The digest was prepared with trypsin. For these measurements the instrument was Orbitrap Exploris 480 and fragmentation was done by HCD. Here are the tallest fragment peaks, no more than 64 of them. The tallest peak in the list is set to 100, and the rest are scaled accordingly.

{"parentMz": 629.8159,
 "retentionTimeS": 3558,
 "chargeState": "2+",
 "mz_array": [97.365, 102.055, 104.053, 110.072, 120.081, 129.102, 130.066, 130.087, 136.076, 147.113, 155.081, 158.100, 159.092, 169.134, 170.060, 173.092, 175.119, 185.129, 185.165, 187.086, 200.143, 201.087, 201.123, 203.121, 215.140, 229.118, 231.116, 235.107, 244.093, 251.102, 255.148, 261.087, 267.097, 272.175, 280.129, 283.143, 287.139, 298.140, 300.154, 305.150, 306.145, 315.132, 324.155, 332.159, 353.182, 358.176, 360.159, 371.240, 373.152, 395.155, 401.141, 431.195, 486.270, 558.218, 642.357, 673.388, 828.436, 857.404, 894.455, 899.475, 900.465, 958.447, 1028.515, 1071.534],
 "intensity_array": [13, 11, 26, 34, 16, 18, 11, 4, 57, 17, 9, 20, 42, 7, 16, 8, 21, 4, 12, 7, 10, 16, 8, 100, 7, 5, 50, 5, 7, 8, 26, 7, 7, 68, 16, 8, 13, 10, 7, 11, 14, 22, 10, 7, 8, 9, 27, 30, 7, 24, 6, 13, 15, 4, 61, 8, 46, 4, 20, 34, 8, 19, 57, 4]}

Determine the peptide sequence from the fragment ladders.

Precursor neutral mass is 1257.617 Da (m/z 629.8159, charge state 2+).

y ions read from the C-terminal end; the starting point is water plus a proton (19.018):
y1 175.119: +156.101 = R
y2 272.175: +97.056 = P
y3 371.240: +99.065 = V
y4 486.270: +115.030 = D
y? 642.357: +156.087 = a gap, perhaps R, or G + V
y? 828.436: +186.079 = W
y? 899.475: +71.039 = A
y? 1028.515: +129.040 = E
Intact peptide (MH+) less the final y ion: 230.11 = a gap, perhaps E + T, or M + V

From a start of one proton (1.007), the b ions read from the N-terminal end:
b2 231.116: +230.109 = a gap, perhaps E + T, or M + V
b3 360.159: +129.043 = E
b4 431.195: +71.036 = A

From these steps alone: <230.109>EAW<156.087>DVPR.

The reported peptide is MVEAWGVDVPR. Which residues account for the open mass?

MV weighs 230.109, for the gap of 230.109.
GV weighs 156.090, for the gap of 156.087.
Total: 1257.618 Da calculated, 1257.617 Da from the precursor.

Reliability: confident
Assignments:
102.055 imm. E
104.053 imm. M
159.092 imm. W
173.092 internal EA-CO
175.119 y1
201.087 internal EA
201.123 internal VE-CO
203.121 a2
229.118 internal VE
231.116 b2
255.148 y2-NH3
272.175 y2
300.154 internal VEA
360.159 b3
371.240 y3
431.195 b4
486.270 y4
642.357 y6
828.436 y7
899.475 y8
1028.515 y9